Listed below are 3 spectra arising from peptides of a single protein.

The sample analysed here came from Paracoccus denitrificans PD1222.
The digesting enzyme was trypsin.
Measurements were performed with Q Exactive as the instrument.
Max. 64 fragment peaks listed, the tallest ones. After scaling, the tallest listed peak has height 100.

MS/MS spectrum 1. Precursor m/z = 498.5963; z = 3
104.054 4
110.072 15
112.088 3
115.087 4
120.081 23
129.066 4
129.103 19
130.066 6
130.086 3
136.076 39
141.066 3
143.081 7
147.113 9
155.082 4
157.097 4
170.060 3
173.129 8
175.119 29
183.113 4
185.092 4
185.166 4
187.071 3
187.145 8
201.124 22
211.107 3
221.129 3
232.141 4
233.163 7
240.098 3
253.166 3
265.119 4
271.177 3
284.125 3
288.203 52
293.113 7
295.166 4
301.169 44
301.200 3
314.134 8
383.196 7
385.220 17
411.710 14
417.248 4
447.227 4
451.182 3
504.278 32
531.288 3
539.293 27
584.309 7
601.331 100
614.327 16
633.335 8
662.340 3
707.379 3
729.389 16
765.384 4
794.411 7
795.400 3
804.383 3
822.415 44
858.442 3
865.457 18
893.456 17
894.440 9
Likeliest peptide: DLRPGPEGAPSEIR [0.99]
What each peak is: 112.09 = R-NH3 immonium, 129.07 = internal GA, 155.08 = internal PG, 157.10 = internal PS-CO, 175.12 = y1, 185.09 = internal PS, 187.07 = internal EG, 201.12 = a2, 211.11 = b2-H2O, 271.18 = y2-NH3, 284.13 = internal GPE, 288.20 = y2, 301.17 = y5 2+, 314.13 = internal PSE, 383.20 = b7 2+, 385.22 = b3, 411.71 = b8 2+, 417.25 = y3, 447.23 = b9 2+, 504.28 = y4, 539.29 = b5, 584.31 = y5-NH3, 601.33 = y5, 633.34 = y12 2+, 729.39 = y7, 765.38 = b7, 794.41 = a8, 822.42 = b8, 865.46 = a9, 893.46 = b9

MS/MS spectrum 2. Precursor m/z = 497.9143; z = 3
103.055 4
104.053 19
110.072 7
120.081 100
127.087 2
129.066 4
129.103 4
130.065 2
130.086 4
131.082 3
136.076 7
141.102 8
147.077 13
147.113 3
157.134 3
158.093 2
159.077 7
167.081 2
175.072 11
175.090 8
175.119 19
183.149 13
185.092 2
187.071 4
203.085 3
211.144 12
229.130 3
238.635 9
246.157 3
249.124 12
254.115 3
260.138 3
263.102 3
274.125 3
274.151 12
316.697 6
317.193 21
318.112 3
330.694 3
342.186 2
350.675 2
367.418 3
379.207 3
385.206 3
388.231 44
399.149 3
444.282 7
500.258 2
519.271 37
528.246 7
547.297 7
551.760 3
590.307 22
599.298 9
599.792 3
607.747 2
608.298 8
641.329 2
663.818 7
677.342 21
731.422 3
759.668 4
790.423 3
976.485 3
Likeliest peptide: SSPLMGELSAMAAAR [0.99]
What each peak is: 104.05 = M immonium, 131.08 = internal SA-CO, 147.08 = a2, 158.09 = y1-NH3, 159.08 = internal SA, 167.08 = internal SP-H2O, 175.07 = b2, 175.09 = internal AM-CO, 175.12 = y1, 183.15 = internal PL-CO, 185.09 = internal SP, 187.07 = internal GE, 203.09 = internal AM, 211.14 = internal PL, 229.13 = y2-NH3, 246.16 = y2, 254.12 = b3-H2O, 260.14 = y5 2+, 317.19 = y3, 318.11 = internal MGE, 342.19 = internal PLM, 385.21 = b4, 388.23 = y4, 519.27 = y5, 528.25 = internal PLMGE, 590.31 = y6, 641.33 = internal PLMGEL, 677.34 = y7, 790.42 = y8, 976.49 = y10

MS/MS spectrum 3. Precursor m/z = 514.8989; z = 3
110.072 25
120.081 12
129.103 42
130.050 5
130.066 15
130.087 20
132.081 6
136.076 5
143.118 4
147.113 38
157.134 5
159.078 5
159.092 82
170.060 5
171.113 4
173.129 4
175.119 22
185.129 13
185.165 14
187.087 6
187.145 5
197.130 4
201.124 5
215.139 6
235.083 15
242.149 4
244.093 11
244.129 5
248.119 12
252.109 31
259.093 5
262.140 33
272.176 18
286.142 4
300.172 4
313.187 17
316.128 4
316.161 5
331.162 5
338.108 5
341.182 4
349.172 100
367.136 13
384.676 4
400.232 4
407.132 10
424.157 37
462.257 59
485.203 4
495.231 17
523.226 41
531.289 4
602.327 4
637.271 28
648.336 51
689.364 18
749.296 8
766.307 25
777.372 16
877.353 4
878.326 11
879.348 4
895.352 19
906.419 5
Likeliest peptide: NHDGVNEEWISDK [0.99]
What each peak is: 110.07 = H immonium, 129.10 = y1-H2O, 130.09 = y1-NH3, 147.11 = y1, 159.09 = W immonium, 173.13 = internal IS-CO, 201.12 = internal IS, 235.08 = b2-NH3, 244.09 = internal NE, 244.13 = y2-H2O, 252.11 = b2, 259.09 = internal EE, 262.14 = y2, 272.18 = internal WI-CO, 300.17 = internal WI, 316.13 = internal EW, 316.16 = y5-NH3 2+, 331.16 = y3-H2O, 349.17 = y3, 367.14 = b3, 407.13 = b4-NH3, 424.16 = b4, 462.26 = y4, 495.23 = a5, 523.23 = b5, 637.27 = b6, 648.34 = y5, 766.31 = b7, 777.37 = y6, 878.33 = b8-NH3, 895.35 = b8, 906.42 = y7

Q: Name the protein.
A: NADH-quinone oxidoreductase chain 3 (nqo3, P29915).

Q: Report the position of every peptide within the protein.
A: DLRPGPEGAPSEIR (72-85), NHDGVNEEWISDK (259-271), SSPLMGELSAMAAAR (650-664).

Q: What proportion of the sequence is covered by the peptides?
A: 42 of the 673 residues, or 6%.